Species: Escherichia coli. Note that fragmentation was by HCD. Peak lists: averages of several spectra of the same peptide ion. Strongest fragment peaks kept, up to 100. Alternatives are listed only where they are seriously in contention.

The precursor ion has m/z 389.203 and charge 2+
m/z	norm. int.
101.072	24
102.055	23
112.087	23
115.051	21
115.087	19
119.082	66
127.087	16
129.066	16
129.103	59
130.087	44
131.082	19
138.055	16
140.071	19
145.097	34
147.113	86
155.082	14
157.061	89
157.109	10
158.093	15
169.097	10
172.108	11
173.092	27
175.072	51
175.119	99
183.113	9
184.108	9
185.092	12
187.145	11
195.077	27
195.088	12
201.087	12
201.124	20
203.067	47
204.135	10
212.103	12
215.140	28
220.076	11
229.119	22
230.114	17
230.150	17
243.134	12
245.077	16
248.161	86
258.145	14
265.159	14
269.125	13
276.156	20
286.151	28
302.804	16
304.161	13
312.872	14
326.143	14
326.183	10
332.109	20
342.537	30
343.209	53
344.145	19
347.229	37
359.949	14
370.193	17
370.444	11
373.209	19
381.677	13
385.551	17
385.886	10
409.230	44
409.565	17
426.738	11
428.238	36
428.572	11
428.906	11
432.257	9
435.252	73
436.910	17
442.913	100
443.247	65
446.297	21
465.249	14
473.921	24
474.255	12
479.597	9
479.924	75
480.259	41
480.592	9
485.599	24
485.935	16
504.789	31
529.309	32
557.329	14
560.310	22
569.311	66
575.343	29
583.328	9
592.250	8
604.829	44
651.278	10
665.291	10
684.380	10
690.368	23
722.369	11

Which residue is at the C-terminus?
K = lysine.

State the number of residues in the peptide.
Its length is 7 residues.

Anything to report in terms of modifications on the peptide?
Negative.

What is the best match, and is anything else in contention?
- SDEVVTK (firm)

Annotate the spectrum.
102.06 -> Imm-E | 129.10 -> y1-H2O | 130.09 -> y1-NH3 | 147.11 -> y1 | 175.07 -> a2 | 203.07 -> b2 | 215.14 -> y4-NH3^2+ | 230.15 -> y2-H2O | 248.16 -> y2 | 332.11 -> b3 | 347.23 -> y3 | 446.30 -> y4 | 557.33 -> y5-H2O | 575.34 -> y5 | 690.37 -> y6

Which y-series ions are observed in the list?
y1, y2, y3, y4, y5 and y6.

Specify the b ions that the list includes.
b2 and b3.